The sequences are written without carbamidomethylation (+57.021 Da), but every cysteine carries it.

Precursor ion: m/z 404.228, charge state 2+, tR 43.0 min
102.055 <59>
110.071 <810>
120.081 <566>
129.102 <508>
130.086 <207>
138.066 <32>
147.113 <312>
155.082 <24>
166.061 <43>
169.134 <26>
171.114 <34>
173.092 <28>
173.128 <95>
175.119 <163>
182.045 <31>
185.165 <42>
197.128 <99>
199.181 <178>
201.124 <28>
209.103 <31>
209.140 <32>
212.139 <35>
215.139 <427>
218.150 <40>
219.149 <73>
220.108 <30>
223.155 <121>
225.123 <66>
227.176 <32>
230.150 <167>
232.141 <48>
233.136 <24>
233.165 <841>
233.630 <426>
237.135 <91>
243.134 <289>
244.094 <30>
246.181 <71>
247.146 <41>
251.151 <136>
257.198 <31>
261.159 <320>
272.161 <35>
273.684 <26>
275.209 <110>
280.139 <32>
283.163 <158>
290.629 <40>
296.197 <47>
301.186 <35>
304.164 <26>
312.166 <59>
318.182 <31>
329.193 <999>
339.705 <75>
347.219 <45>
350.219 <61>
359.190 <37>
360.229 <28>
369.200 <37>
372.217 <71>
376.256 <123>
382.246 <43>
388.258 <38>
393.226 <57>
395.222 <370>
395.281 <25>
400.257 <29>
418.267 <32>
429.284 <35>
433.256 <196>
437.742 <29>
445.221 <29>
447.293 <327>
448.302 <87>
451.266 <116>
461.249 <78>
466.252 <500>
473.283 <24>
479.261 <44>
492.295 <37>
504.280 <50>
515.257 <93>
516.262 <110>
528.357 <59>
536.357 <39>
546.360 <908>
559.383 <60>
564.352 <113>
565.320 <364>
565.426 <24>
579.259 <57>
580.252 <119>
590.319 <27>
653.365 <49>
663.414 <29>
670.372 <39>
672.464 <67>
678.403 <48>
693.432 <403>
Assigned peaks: 175.119 (y1+ +R), 232.141 (y2+ +G), 329.193 (y3+ +P), 466.252 (y4+ +H), 233.630 (y4++), 565.320 (y5+ +V), 283.163 (y5++), 678.403 (y6+ +L), 339.705 (y6++), 243.134 (b2+ +EL), 479.261 (b4+ +VH), 312.166 (y3-NH3+), 225.123 (b2-H2O+), 461.249 (b4-H2O+), 102.055 (a1+), 215.139 (a2+), 451.266 (a4+), 395.222 (parent-H2O++), 350.219 (internal LVH), 110.071 (imm(H))
What it could be: {"ELVHPGR": "near certain"}
Calculated monoisotopic mass: 806.4399 Da; Intensity explained: 38%; Bond coverage: 6 of 6; Measured neutral mass: 806.441 Da; Cleavage: one end was not made by the enzyme; Order not fixed by the main ion series: none

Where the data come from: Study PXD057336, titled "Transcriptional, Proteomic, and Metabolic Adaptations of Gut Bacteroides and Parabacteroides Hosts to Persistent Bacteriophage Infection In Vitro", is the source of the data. The protein sample was treated with trypsin for digestion. Acquisition: HCD on Orbitrap Exploris 480.